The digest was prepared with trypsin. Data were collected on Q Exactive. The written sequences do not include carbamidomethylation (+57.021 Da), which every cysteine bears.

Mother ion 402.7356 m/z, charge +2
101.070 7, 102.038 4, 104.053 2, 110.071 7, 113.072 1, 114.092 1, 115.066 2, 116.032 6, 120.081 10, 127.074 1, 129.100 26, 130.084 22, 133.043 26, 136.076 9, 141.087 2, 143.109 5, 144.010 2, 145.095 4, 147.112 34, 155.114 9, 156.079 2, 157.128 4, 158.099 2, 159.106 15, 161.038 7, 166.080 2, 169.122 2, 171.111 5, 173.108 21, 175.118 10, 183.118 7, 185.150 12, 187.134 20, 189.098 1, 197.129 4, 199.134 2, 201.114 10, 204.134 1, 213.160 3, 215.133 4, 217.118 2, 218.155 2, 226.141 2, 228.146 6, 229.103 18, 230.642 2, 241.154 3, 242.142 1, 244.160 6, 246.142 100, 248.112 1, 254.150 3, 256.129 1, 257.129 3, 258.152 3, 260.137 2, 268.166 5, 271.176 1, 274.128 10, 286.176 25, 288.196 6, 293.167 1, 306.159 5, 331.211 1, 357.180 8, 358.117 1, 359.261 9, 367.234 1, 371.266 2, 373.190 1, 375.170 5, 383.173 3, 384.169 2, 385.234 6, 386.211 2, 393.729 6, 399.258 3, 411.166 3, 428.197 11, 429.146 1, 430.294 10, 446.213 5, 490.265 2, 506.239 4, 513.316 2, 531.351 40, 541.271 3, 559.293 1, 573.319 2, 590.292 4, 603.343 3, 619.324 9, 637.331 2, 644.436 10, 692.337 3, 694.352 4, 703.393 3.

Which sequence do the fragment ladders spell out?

The 2+ precursor at m/z 402.7356 corresponds to a neutral mass of 803.457 Da.

The y series goes from the C-terminus, and its starting value is water plus a proton (19.018):
y1 147.112: +128.094 = K
y3 359.261: +212.149 = a mass that would fit L/I + V
y4 430.294: +71.033 = A
y5 531.351: +101.057 = T
y6 644.436: +113.085 = L/I
Spacing between the final y ion and MH+: 160.03 = C(+57.02)

Reading from the N-terminal end, the b series starts at a proton (1.007):
b(n) 375.170: +374.163 = an unassigned stretch
b(n) 446.213: +71.043 = A
b(n) 559.293: +113.080 = L/I
Last b ion to whole peptide (MH+, less water): 227.16 = a mass that would fit K + V

Joining the ladders at b 559.293 and y 147.112: 99.07 = V

Assigned peptide CLTAIVK, theoretical mass 803.458 Da. These steps cannot tell L from I.

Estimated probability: 0.99
Annotation: 130.08 -> y1-NH3+ | 133.04 -> a1+ | 147.11 -> y1+ | 268.17 -> int. LTA-H2O | 286.18 -> int. LTA | 359.26 -> y3+ | 375.17 -> b3+ | 393.73 -> precursor-H2O++ | 399.26 -> int. LTAI | 428.20 -> b4-H2O+ | 430.29 -> y4+ | 446.21 -> b4+ | 531.35 -> y5+ | 541.27 -> b5-H2O+ | 559.29 -> b5+ | 644.44 -> y6+